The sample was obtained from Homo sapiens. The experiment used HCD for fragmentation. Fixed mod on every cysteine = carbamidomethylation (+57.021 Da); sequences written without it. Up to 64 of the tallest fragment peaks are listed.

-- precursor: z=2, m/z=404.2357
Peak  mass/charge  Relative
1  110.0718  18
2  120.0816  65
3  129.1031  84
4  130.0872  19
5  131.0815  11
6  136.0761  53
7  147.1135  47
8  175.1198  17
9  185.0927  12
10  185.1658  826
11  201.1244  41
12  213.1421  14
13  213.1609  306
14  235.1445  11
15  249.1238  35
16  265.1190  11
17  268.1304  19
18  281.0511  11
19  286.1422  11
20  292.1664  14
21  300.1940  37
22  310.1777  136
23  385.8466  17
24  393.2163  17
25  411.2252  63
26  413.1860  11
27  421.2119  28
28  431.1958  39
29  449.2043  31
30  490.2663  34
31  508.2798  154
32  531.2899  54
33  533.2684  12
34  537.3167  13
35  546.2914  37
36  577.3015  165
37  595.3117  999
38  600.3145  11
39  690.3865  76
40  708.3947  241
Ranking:
1. VLSPTYK	0.99
Formula: C38H62N8O11
Monoisotopic mass: 806.4538 Da
Mass error: +3.8 ppm
Bond coverage: 6 of 6
Protein match: Protein Aster-B (GRAMD1B, Q3KR37)
Protein positions: 86-92
Taxon: Homo sapiens
Observed mass: 806.457 Da
Fragment assignments:
y(1)-H2O	129.10
y(1)-NH3	130.09
Imm-Y	136.08
y(1)	147.11
internal-SP	185.09
a(2)	185.17
internal-LS	201.12
b(2)	213.16
internal-TY	265.12
internal-SPT-H2O	268.13
internal-SPT	286.14
y(2)-H2O	292.17
b(3)	300.19
y(2)	310.18
y(3)-H2O	393.22
y(3)	411.23
internal-SPTY	449.20
y(4)-H2O	490.27
y(4)	508.28
y(5)-H2O	577.30
y(5)	595.31
y(6)-H2O	690.39
y(6)	708.39